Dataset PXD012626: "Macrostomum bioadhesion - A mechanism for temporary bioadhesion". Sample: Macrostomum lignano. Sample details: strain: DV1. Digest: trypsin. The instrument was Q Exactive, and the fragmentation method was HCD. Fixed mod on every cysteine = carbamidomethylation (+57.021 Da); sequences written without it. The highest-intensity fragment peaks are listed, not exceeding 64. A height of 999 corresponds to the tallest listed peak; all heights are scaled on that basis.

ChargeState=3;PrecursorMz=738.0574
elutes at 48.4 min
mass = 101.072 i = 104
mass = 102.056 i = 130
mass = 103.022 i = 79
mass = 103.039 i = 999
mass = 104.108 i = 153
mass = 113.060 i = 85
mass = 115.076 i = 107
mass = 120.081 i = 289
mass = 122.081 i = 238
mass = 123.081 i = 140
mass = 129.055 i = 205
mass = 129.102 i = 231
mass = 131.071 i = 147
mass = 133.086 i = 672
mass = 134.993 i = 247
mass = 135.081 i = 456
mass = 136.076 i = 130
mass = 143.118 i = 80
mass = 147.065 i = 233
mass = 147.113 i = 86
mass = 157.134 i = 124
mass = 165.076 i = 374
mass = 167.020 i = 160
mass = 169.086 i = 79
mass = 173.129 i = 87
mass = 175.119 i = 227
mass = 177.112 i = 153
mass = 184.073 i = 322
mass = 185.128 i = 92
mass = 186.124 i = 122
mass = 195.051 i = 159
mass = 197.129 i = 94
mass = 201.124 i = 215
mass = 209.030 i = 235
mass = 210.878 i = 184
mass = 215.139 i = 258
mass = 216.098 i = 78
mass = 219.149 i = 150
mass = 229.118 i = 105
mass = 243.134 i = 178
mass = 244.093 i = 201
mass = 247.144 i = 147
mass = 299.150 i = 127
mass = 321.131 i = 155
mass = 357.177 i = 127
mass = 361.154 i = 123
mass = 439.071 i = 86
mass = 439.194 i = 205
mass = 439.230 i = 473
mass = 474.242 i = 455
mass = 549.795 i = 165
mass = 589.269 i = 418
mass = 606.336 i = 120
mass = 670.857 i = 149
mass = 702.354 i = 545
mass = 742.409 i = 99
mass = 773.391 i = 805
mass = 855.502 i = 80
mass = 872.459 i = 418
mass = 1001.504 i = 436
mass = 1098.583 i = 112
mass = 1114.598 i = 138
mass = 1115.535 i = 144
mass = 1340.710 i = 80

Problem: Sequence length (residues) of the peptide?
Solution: 19 amino acid residues.

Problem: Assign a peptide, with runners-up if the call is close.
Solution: KKLEQDINELEVALDNANR
ID confidence: 99%

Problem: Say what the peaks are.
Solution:
101.072 immonium Q
102.056 immonium E
129.102 b2++
175.119 y1
357.177 QDI internal
474.242 y4
549.795 b9++
589.269 y5
606.336 b10++
670.857 b11++
702.354 y6
742.409 b6
773.391 y7
855.502 b7
872.459 y8
1001.504 y9
1098.583 b9
1340.710 b11

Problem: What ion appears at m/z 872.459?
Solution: m/z 872.459 is due to y8, that is, the last 8 residues (VALDNANR), charge 1+.

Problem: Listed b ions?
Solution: b2, b6, b7, b9, b10 and b11.

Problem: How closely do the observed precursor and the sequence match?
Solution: The calculated m/z is 738.0571, so the error is +0.4 ppm.